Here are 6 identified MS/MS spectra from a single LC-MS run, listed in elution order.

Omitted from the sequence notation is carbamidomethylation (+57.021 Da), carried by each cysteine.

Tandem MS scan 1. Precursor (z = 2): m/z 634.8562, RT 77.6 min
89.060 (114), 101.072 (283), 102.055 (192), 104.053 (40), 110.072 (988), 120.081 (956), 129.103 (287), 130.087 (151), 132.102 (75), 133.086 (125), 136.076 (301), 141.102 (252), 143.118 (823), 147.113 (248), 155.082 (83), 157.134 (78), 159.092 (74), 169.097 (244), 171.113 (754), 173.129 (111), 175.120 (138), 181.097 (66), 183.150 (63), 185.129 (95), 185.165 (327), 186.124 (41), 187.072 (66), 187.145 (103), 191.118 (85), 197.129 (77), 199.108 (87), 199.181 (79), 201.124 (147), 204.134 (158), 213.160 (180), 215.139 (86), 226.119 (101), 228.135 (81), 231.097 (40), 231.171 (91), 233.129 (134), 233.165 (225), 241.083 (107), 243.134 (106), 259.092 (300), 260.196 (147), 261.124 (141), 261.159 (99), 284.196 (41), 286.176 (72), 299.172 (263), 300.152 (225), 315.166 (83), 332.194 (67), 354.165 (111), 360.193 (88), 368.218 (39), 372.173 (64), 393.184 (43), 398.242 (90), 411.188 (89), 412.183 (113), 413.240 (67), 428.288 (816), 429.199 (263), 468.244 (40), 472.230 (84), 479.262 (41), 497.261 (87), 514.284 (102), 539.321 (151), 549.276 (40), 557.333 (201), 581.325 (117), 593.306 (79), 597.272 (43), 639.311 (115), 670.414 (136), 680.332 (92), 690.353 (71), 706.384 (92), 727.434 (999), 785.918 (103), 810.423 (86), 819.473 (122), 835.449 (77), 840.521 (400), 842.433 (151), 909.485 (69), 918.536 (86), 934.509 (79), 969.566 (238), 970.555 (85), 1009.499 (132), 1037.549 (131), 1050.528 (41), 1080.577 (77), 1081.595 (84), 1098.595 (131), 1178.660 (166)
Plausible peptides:
1) GLEELGLEPALK | firm
Calculated mass: 1267.7024 Da
Precursor mass error: -3.6 ppm
Bonds covered: 9 of 11
Neutral mass: 1267.698 Da
Fragment matches:
727.434	y7
143.118	a2
428.288	y4
171.113	b2
840.521	y8
129.103	y1-H2O
429.199	b4
147.113	y1
969.566	y9
300.152	b3
557.333	y5
102.055	imm E
130.087	y1-NH3
539.321	y5-H2O
260.196	y2
670.414	y6
1098.595	y10
411.188	b4-H2O
413.240	internal-ELGL
284.196	internal-LGL
Likely interfering peptide: APGAFSHPTVPSAHPYVLLNFQGK (4+), giving b2 169.097, y2 204.134, b3 226.119, y3 332.194, y4 479.262, y5 593.306, y6 706.384, y7 819.473, y8 918.536, y10 1178.660

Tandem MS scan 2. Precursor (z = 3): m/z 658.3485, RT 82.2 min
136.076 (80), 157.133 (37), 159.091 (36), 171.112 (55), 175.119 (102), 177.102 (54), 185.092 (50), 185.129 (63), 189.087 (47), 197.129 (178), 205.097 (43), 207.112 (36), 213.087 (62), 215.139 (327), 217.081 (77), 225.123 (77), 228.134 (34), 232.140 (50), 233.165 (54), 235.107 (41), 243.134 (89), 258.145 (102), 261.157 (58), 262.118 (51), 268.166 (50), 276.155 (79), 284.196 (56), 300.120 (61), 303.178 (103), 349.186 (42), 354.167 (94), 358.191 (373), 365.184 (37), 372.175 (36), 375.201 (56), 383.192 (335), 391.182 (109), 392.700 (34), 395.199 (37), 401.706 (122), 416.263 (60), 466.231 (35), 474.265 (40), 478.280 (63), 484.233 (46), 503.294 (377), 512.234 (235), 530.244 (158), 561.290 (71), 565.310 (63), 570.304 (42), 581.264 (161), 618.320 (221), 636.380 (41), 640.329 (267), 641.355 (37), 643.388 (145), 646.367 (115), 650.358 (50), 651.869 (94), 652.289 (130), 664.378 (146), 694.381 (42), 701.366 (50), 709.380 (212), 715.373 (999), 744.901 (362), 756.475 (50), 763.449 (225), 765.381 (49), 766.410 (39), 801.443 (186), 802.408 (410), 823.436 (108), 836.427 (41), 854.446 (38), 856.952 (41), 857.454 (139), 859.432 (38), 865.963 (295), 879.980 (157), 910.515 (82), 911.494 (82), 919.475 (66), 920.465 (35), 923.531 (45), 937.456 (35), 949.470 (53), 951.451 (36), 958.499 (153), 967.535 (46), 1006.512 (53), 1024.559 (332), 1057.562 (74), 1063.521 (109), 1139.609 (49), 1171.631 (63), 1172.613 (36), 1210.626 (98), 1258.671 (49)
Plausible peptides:
1) IGAVHSVVFGGFSPDSLAGR | firm
Calculated mass: 1972.0167 Da
Precursor mass error: +3.5 ppm
Bonds covered: 16 of 19
Neutral mass: 1972.024 Da
Fragment matches:
715.373	y7
802.408	y8
503.294	y5
358.191	y7^2+
1024.559	b11
763.449	b8
618.320	y6
664.378	b7
401.706	y8^2+
646.367	b7-H2O
1063.521	y11
303.178	y3
175.119	y1
910.515	b9
185.129	internal-LA
565.310	b6
478.280	b5
1171.631	b12
213.087	internal-PD
300.120	internal-SPD
416.263	y4
171.112	b2
177.102	internal-FG-CO
949.470	y9
262.118	internal-FGG
185.092	internal-SP
232.140	y2
1258.671	b13
967.535	b10
205.097	internal-FG
349.186	y7-H2O^2+
235.107	internal-FS
636.380	a7
157.133	internal-LA-CO
207.112	internal-FS-CO
466.231	y9-H2O^2+
392.700	y8-H2O^2+
228.134	internal-GAV

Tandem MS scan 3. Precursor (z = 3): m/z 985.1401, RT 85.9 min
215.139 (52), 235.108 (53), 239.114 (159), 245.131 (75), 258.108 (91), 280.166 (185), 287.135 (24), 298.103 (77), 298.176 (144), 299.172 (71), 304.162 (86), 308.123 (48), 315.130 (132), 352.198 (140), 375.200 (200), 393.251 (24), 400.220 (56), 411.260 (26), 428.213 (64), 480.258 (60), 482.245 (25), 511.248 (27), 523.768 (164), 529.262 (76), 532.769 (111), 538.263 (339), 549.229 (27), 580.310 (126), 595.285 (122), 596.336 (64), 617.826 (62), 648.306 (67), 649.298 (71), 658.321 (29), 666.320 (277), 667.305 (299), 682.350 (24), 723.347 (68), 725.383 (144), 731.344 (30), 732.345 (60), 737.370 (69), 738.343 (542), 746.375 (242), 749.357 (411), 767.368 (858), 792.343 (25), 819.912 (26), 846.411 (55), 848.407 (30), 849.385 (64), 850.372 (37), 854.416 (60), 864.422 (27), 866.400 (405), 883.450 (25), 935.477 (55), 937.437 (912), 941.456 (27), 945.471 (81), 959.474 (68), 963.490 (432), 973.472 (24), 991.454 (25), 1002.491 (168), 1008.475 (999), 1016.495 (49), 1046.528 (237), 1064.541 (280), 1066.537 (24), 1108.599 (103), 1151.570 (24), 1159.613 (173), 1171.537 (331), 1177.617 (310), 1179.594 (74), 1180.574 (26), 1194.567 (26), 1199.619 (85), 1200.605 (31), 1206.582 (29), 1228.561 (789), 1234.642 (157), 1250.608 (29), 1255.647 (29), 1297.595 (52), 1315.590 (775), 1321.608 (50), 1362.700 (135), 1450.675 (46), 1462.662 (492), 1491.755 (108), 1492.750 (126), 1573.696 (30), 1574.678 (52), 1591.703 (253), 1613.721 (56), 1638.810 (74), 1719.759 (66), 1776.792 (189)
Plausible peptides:
1) THLQDATPVTLGQEFSGYAAQAEYAER | firm
Calculated mass: 2952.3890 Da
Precursor mass error: +3.2 ppm
Bonds covered: 24 of 26
Neutral mass: 2952.398 Da
Fragment matches:
1008.475	y9
937.437	y8
767.368	b7
1228.561	y11
1315.590	y12
738.343	y6
1462.662	y13
963.490	b9
749.357	b7-H2O
866.400	y7
538.263	y4
1171.537	y10
1177.617	b11
667.305	y5
1064.541	b10
666.320	b6
1591.703	y14
746.375	b14^2+
1046.528	b10-H2O
375.200	y3
1776.792	y16
280.166	internal-TPV-H2O
1159.613	b11-H2O
523.768	b10-H2O^2+
239.114	b2
1234.642	b12
298.176	internal-TPV
352.198	b3
1362.700	b13
315.130	internal-QDA
580.310	b11-H2O^2+
1492.750	b14 isotope
595.285	b5
532.769	b10^2+
1491.755	b14
258.108	internal-QE
304.162	y2
945.471	b9-H2O
1638.810	b15
299.172	internal-LGQ
649.298	b6-NH3
737.370	b14-H2O^2+
648.306	b6-H2O
1719.759	y15
596.336	internal-PVTLGQ
428.213	internal-LQDA
617.826	b12^2+
854.416	b16-H2O^2+
480.258	b4
400.220	internal-TLGQ
846.411	b8-H2O
235.108	internal-FS
215.139	internal-TL
1574.678	y14-NH3
308.123	internal-SGY
1573.696	y14-H2O
864.422	b8
411.260	internal-PVTL
819.912	b15^2+
991.454	y9-NH3
482.245	b9^2+
973.472	b18^2+
287.135	y2-NH3

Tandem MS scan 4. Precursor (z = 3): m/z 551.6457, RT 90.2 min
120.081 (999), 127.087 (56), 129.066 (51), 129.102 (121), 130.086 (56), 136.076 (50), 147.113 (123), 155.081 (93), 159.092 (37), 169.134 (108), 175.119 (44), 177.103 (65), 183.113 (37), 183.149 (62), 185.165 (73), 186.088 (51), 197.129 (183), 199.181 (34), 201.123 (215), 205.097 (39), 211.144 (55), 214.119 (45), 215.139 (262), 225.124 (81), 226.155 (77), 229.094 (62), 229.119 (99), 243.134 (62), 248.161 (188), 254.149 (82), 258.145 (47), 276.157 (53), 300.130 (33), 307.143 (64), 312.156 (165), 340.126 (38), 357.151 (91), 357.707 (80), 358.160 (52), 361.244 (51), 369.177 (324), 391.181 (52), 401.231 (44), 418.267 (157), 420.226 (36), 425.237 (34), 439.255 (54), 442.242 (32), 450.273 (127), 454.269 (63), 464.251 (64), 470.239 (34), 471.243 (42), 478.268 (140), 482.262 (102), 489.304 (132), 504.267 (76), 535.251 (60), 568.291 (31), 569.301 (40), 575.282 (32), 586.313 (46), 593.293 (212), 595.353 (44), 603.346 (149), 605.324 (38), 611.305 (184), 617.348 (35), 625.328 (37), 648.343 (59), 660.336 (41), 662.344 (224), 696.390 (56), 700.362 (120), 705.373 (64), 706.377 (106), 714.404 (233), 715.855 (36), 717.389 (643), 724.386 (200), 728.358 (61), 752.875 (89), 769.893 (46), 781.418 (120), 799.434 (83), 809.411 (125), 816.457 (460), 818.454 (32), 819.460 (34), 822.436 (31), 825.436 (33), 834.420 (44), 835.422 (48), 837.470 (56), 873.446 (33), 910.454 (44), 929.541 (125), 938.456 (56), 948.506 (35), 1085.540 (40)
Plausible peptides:
1) EIGPVDILVNNAGITK | firm
Calculated mass: 1651.9145 Da
Precursor mass error: +0.5 ppm
Bonds covered: 11 of 15
Neutral mass: 1651.915 Da
Fragment matches:
717.389	y7
816.457	y8
369.177	internal-GPVD
215.139	a2
201.123	y4-NH3^2+
593.293	b6-H2O
724.386	b7
248.161	y2
611.305	b6
312.156	internal-PVD
418.267	y4
603.346	y6
478.268	b5-H2O
489.304	y5
929.541	y9
147.113	y1
129.102	y1-H2O
700.362	y7-NH3
706.377	b7-H2O
357.151	internal-NNAG
799.434	y8-NH3
254.149	internal-GPV
225.124	b2-H2O
243.134	b2
130.086	y1-NH3
696.390	a7
837.470	b8
361.244	y3
819.460	b8-H2O
425.237	internal-PVDI
300.130	internal-NNA
Likely interfering peptide: FGQFSHLWIDLCK (3+), giving b2 205.097, y2 307.143, y3 420.226, y4 535.251, y5 648.343, y6 834.420

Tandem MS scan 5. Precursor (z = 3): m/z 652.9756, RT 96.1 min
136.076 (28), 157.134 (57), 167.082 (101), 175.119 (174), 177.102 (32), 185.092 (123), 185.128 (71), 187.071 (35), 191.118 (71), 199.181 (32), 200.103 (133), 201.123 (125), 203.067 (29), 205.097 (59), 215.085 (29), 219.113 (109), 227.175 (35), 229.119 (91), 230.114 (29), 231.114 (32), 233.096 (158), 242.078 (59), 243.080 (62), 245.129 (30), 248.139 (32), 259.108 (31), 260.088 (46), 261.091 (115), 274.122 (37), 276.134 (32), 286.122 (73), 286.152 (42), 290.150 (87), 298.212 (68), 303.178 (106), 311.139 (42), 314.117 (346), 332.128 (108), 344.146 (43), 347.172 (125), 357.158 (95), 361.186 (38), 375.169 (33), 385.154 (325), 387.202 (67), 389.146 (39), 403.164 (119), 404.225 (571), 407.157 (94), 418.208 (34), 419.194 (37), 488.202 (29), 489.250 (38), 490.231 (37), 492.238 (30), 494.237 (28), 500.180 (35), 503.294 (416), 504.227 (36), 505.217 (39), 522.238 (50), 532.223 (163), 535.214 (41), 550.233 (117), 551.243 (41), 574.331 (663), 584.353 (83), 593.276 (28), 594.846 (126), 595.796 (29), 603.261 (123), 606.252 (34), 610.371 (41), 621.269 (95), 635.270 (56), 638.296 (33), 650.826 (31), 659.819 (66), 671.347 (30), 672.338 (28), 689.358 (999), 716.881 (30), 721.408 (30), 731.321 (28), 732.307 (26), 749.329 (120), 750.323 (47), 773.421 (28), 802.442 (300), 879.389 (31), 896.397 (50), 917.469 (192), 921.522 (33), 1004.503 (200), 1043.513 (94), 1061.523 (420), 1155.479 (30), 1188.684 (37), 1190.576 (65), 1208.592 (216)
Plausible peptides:
1) EMAAFAQFGSDLDAVTQR | firm
Calculated mass: 1955.9047 Da
Precursor mass error: +0.1 ppm
Bonds covered: 16 of 17
Neutral mass: 1955.905 Da
Fragment matches:
689.358	y6
574.331	y5
404.225	y3
1061.523	y10
503.294	y4
314.117	b3-H2O
385.154	b4-H2O
802.442	y7
1208.592	y11
1004.503	y9
917.469	y8
175.119	y1
532.223	b5-H2O
233.096	a2
200.103	internal-AQ
347.172	internal-FAQ
201.123	internal-VT
603.261	b6-H2O
749.329	b7
403.164	b4
550.233	b5
261.091	b2
219.113	internal-AF
332.128	b3
303.178	y2
621.269	b6
407.157	internal-FGSD
1043.513	y10-H2O
229.119	internal-DL
290.150	internal-AAF
191.118	internal-AF-CO
387.202	y3-NH3
659.819	y12-H2O^2+
1190.576	y11-H2O
243.080	b2-H2O
205.097	internal-FG
242.078	internal-GSD-H2O
522.238	a5
896.397	b8
260.088	internal-GSD
344.146	internal-DLD
286.152	y2-NH3
361.186	internal-AAFA
274.122	internal-MAA
187.071	internal-DA
418.208	internal-AFAQ
375.169	a4
276.134	internal-QF
248.139	internal-QF-CO
177.102	internal-FG-CO
1155.479	b11
671.347	y6-H2O
203.067	internal-SD
595.796	y11-H2O^2+
230.114	internal-TQ
731.321	b7-H2O
672.338	y6-NH3
593.276	a6
494.237	y9-NH3^2+
732.307	b7-NH3

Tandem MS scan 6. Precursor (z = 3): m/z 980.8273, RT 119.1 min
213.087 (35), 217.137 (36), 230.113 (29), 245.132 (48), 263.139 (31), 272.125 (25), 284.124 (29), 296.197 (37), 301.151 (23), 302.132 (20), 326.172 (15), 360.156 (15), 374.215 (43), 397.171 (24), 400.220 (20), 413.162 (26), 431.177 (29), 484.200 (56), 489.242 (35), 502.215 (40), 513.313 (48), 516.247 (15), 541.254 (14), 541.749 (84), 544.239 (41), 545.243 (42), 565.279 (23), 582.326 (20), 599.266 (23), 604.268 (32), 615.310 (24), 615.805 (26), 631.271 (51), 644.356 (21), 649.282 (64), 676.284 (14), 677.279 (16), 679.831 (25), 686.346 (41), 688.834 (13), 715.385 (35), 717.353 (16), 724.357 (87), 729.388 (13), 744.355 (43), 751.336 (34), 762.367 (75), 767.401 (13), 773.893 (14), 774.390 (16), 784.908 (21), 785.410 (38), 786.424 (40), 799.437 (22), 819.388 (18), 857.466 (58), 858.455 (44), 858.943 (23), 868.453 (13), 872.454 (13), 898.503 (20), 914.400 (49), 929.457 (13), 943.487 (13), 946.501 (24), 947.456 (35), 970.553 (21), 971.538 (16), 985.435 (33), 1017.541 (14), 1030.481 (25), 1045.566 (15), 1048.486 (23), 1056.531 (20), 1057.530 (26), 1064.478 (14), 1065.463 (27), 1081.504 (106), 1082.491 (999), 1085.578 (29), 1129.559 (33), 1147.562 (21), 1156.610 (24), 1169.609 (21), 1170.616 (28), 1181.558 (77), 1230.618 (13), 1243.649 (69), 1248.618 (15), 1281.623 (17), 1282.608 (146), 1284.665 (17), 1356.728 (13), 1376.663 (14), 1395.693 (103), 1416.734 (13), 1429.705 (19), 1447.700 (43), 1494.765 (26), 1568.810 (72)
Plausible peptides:
1) ETAEAFLGQTVTQAVITVPAYFNDAQR | firm
Calculated mass: 2939.4665 Da
Precursor mass error: -2.2 ppm
Bonds covered: 15 of 26
Neutral mass: 2939.460 Da
Fragment matches:
1081.504	y9
762.367	b7
649.282	b6
484.200	b5-H2O
631.271	b6-H2O
374.215	y3
1447.700	b14
744.355	b7-H2O
502.215	b5
213.087	b2-H2O
489.242	y4
1129.559	b11-H2O
431.177	b4
284.124	b3-H2O
413.162	b4-H2O
1030.481	b10-H2O
272.125	internal-AEA
1048.486	b10
301.151	internal-TQA
1147.562	b11
400.220	internal-LGQT
302.132	b3
1429.705	b14-H2O
819.388	b8
1281.623	y11
774.390	y14-NH3^2+
1248.618	b12
1376.663	b13
541.254	y9^2+
1064.478	y9-NH3

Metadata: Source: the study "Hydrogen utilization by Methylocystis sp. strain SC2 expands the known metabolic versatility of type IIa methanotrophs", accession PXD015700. The specimen is from Methylocystis hydrogenophila. Sample details: strain: SC2; material: cells. Protease: trypsin. These spectra were measured on Q Exactive.